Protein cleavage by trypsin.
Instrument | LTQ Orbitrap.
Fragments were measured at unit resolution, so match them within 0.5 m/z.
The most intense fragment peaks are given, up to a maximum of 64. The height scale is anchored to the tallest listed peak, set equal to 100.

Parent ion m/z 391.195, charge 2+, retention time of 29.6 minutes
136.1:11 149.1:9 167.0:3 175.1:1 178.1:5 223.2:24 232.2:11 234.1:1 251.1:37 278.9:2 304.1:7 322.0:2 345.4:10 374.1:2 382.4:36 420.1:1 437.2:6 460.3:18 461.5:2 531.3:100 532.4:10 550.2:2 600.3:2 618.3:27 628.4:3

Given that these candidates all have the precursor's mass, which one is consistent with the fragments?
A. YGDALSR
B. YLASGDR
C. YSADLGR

Which one? C, YSADLGR.

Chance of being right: 99%
Annotation:
y1: 175.1
a2: 223.2
y2: 232.2
b2: 251.1
b3-18: 304.1
y3: 345.4
p-18^2: 382.4
b4: 437.2
y4: 460.3
y4 isotope: 461.5
y5: 531.3
y5 isotope: 532.4
b5: 550.2
y6-18: 600.3
y6: 618.3